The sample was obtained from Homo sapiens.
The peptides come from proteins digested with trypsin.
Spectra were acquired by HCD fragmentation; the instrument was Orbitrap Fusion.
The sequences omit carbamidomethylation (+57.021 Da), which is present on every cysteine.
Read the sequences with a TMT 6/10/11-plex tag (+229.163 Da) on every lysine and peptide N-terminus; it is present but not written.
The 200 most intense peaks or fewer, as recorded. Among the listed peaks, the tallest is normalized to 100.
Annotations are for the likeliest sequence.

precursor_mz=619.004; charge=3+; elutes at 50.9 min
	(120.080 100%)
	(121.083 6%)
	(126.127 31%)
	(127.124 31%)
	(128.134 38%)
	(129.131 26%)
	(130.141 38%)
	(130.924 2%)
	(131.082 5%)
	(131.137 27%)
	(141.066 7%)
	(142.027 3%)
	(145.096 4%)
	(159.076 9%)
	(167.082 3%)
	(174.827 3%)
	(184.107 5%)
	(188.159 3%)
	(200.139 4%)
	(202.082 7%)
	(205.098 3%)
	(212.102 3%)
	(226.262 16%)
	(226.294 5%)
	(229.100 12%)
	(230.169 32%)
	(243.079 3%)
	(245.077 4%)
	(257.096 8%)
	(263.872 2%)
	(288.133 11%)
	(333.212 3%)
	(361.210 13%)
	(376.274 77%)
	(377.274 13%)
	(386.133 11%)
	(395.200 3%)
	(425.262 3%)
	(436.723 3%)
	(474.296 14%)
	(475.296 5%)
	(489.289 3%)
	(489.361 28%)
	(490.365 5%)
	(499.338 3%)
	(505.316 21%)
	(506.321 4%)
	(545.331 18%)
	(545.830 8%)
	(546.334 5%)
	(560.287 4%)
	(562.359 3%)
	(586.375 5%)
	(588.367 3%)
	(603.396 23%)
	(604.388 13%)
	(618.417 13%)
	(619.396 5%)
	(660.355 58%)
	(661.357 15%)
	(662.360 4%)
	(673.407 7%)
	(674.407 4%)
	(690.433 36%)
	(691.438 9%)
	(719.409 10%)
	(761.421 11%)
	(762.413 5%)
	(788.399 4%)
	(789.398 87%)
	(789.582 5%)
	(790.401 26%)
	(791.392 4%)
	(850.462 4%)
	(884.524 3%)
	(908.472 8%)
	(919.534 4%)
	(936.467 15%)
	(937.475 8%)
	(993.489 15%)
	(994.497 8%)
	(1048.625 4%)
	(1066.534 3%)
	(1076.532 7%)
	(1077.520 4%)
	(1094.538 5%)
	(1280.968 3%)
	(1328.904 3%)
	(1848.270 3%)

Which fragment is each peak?
y1: 376.274
y2: 489.361
y3: 603.396
y4: 690.433
y7: 919.534
b1: 361.210
b2: 474.296
b3: 545.331
b4: 660.355
b5: 789.398
b6: 936.467
b7: 993.489
b8: 1094.538
y3-NH3: 586.375
y4-NH3: 673.407
b8-H2O: 1076.532
a1: 333.212
a6: 908.472
GT-CO internal: 131.082
GT-H2O internal: 141.066
GT internal: 159.076
SN internal: 202.082
FG internal: 205.098
DE internal: 245.077
imm(F): 120.080
cleaved tag: 230.169
reporter ion: 126.127
reporter ion: 127.124
reporter ion: 128.134
reporter ion: 129.131
reporter ion: 130.141
reporter ion: 131.137
imm(F) isotope: 121.083
y1 isotope: 377.274
b2 isotope: 475.296
y2 isotope: 490.365
b3 isotope: 546.334
b4 isotope: 661.357
b4 2nd isotope: 662.360
y4-NH3 isotope: 674.407
y4 isotope: 691.438
b5 isotope: 790.401
b6 isotope: 937.475
b7 isotope: 994.497

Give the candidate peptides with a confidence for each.
MLADEFGTASNIK (confidence 99%)

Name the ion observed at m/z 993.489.
Peak at m/z 993.489, assigned b7: the first 7 residues (MLADEFG), charge 1+.

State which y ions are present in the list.
y1, y2, y3, y4 and y7.